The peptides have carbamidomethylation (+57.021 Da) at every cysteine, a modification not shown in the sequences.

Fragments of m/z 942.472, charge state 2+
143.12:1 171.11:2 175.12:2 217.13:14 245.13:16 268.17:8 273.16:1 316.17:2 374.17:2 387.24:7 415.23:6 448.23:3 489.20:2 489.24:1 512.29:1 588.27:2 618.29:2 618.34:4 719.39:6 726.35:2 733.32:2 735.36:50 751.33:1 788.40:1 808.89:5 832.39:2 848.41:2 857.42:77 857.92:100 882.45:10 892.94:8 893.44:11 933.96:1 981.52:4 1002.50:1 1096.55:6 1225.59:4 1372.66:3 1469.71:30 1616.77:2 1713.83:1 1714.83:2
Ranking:
- VAPFPFEDVYTGLCIR 99%
Modified residues: only the fixed ones; Explained intensity: 99%; Cleavages seen: 13 of 15; Order not shown by the fragments: G12-L13, C14-I15
Peak labels:
857.92 → y14^2 isotope
857.42 → y14^2
735.36 → y12^2
1469.71 → y12
245.13 → int(PF)
217.13 → int(PF-CO)
893.44 → y15^2 isotope
882.45 → y7
268.17 → b3
892.94 → y15^2
387.24 → a4
415.23 → b4
719.39 → y6
1096.55 → y9
808.89 → y13^2
618.34 → y5
1225.59 → y10
981.52 → y8
1372.66 → y11
448.23 → y3
171.11 → b2
1714.83 → y14 isotope
1616.77 → y13
588.27 → int(PFEDV)
374.17 → int(PFE)
489.20 → int(PFED)
316.17 → int(APF)
618.29 → int(PFPFE)
733.32 → int(PFPFED)
175.12 → y1
726.35 → y12-H2O^2
848.41 → y14-H2O^2
1713.83 → y14
143.12 → a2
933.96 → precursor-NH3^2
1002.50 → b9
512.29 → b5
788.40 → b7
751.33 → int(PFEDVY)

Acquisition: Sample details: run type: standard. The data were collected using HCD fragmentation. The peptides are synthetic standards.